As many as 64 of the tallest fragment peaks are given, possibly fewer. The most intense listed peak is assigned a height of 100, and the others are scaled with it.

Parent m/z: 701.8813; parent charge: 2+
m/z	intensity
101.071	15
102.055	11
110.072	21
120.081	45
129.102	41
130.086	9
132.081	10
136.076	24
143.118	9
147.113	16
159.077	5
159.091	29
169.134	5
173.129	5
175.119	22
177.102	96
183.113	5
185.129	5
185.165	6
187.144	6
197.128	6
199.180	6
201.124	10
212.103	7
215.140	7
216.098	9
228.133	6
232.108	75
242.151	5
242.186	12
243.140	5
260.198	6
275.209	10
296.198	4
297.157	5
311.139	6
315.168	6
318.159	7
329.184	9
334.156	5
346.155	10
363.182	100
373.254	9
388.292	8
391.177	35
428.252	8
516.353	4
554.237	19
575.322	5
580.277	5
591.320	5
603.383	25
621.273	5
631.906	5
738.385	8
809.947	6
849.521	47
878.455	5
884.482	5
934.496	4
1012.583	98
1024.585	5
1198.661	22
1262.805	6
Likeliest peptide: [Carbamidomethyl]-FWYFVSQLKK, probability 0.85
Modifications: carbamidomethylation on the N-terminus; Molecular formula: C71H99N15O15; Precursor mass error: +2.5 ppm; Matched intensity: 68%; Protein match: Large ribosomal subunit protein eL20 (RPL18A, Q02543)
Ion assignments: 363.182 = a(2) | 1012.583 = y(8) | 177.102 = a(1) | 849.521 = y(7) | 120.081 = imm(F) | 129.102 = y(1)-H2O | 391.177 = b(2) | 159.091 = imm(W) | 603.383 = y(5) | 136.076 = imm(Y) | 1198.661 = y(9) | 554.237 = b(3) | 147.113 = y(1) | 101.071 = imm(Q) | 242.186 = int. LK | 275.209 = y(2) | 216.098 = int. SQ | 329.184 = int. SQL | 130.086 = y(1)-NH3 | 388.292 = y(3) | 428.252 = int. VSQL | 315.168 = int. VSQ | 311.139 = int. YF | 242.151 = int. QL | 297.157 = int. VSQ-H2O | 591.320 = y(9)-NH3 2+ | 516.353 = y(4)

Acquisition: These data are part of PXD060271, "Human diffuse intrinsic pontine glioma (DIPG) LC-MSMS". This sample is of Homo sapiens origin. Sample details: material: cells; extract: anti-Flag immunoprecipitation. The proteins were cleaved with trypsin. The instrument was Q Exactive HF, and the fragmentation method was HCD.